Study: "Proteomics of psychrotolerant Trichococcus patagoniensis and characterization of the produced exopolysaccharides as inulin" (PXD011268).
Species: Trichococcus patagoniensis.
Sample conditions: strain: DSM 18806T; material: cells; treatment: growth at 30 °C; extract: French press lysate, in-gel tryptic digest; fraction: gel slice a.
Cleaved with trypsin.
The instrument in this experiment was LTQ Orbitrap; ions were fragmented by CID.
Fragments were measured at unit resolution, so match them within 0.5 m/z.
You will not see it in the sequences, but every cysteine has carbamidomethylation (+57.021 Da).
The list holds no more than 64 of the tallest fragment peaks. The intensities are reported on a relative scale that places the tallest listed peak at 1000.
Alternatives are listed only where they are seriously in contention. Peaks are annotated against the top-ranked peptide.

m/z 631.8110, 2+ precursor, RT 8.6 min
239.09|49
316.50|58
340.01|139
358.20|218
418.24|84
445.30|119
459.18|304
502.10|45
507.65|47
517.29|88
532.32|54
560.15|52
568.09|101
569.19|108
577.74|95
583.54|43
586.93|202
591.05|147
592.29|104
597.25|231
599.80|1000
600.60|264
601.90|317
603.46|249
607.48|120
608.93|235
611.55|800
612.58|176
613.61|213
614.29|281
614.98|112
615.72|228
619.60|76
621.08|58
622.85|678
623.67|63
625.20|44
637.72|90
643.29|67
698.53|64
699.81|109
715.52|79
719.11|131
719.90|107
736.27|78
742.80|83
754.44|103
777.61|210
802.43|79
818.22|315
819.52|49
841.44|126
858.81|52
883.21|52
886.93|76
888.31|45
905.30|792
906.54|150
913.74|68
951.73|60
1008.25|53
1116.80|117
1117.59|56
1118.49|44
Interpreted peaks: 358.20 (y3 +PNK), 445.30 (y4 +S), 418.24 (b3 +M[Oxidation]NR), 517.29 (b4 +V), 719.11 (b6 +DS), 818.22 (b7 +V), 905.30 (b8 +S), 340.01 (y3-H2O), 888.31 (b8-NH3), 614.29 (b5-H2O or y6-NH3), 622.85 (p-H2O²⁺)
Match: M[Oxidation]NRVDSVSPNK (0.99)
Modifications: oxidation on M1
Formula: C50H87N17O19S
Theoretical neutral mass: 1261.6085 Da
Mass error: -0.8 ppm
Explained intensity: 28%
Cleavages seen: 5 of 10
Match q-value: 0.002
From protein: Translation initiation factor IF-2 (infB, A0A2T5IKA0)
Protein's organism: Trichococcus patagoniensis